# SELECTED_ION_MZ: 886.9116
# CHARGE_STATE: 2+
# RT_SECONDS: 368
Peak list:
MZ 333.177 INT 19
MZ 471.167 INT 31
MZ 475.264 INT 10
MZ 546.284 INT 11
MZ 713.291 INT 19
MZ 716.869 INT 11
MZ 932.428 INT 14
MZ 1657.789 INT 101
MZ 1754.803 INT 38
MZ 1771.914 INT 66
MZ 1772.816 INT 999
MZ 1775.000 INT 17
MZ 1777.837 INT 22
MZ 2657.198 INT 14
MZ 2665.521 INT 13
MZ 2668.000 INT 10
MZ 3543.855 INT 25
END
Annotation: 333.18 -> y2+ +E[Carbamidomethyl]K, 546.28 -> y5+ +AAA, 932.43 -> y8+ +EEQ, 1657.79 -> y14+, 471.17 -> b4+, 713.29 -> b6+ +IE, 1772.82 -> prec+
Hits: {"DPEEIEKEEQAAAE[Carbamidomethyl]K": "35%"}
Neutral mass: 1771.809 Da

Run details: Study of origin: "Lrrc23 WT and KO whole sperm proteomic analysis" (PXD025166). The material is from Mus musculus. The sample: material: sperm; genotype: wild type; extract: urea lysate, trypsin digest. Digest: trypsin. The instrument in this experiment was timsTOF Pro.